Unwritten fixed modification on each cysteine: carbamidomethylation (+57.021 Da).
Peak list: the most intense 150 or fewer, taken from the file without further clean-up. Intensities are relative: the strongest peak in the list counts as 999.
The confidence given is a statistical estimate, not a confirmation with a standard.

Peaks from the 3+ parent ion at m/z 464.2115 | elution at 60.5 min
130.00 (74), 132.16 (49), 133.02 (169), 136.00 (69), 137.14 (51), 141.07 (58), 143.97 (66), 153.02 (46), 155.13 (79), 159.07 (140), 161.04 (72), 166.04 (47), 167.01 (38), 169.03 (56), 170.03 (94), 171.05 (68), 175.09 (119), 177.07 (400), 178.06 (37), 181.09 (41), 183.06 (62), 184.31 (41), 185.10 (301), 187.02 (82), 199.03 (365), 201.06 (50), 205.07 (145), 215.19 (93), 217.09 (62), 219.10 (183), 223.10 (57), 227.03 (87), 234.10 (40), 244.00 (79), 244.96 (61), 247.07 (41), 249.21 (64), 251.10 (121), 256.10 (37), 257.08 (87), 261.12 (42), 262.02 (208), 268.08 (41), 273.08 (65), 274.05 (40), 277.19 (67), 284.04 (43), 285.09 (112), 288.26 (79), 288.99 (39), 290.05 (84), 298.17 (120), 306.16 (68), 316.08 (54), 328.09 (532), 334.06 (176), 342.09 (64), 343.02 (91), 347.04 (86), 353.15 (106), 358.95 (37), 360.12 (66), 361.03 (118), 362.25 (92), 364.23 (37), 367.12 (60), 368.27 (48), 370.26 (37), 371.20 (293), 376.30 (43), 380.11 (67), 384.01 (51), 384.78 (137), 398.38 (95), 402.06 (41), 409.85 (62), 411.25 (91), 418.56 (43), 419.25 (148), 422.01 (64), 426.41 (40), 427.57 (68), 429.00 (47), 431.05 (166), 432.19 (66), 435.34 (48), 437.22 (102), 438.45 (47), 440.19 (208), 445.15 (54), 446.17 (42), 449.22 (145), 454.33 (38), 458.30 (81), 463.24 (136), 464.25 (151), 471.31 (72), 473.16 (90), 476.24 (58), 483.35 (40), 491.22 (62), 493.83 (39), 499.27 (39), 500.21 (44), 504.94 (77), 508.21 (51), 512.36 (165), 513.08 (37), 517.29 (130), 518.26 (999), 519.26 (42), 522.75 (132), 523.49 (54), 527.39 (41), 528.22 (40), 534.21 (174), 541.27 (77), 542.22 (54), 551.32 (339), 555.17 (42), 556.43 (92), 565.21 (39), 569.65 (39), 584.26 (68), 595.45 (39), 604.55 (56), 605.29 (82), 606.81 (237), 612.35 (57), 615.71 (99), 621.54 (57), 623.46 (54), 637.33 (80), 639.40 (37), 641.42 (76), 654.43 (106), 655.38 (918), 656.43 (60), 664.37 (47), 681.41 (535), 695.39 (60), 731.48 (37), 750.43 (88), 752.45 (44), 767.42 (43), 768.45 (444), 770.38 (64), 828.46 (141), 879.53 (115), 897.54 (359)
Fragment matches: 185.10 y1 +R[+10.0083]; 371.20 y2 +W; 518.26 y3 +F; 655.38 y4 +H; 328.09 y4 2+; 768.45 y5 +L; 384.78 y5 2+; 897.54 y6 +E; 449.22 y6 2+; 522.75 y7 2+ +F; 551.32 y8 2+ +G; 290.05 b2 +CE; 347.04 b3 +G; 437.22 b7 2+; 133.02 a1; 262.02 a2; 458.30 precursor-H2O 3+; 159.07 imm W; 519.26 y3 isotope; 656.43 y4 isotope
Possible sequences:
#1 CEGFELHFWR[+10.0083] (99%)
Theoretical neutral mass: 1389.6164 Da
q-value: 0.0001
Organism: Homo sapiens
Observed mass: 1389.613 Da

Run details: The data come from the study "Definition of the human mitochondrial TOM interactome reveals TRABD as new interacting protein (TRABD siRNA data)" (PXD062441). Sampled organism(s): Homo sapiens. SILAC-labelled HEK293 Flp-In T-REx cells, siRNA knockdown for 72 h, equal lysate amounts mixed, urea lysis, reduction/alkylation, tryptic in-solution digestion; Vanquish Neo UHPLC coupled to Orbitrap Ascend Tribrid. Proteins were subjected to digestion with trypsin. The fragmentation method was HCD, and the measurements were made on Orbitrap Ascend. The fragment scans are low resolution (about ±0.5 m/z).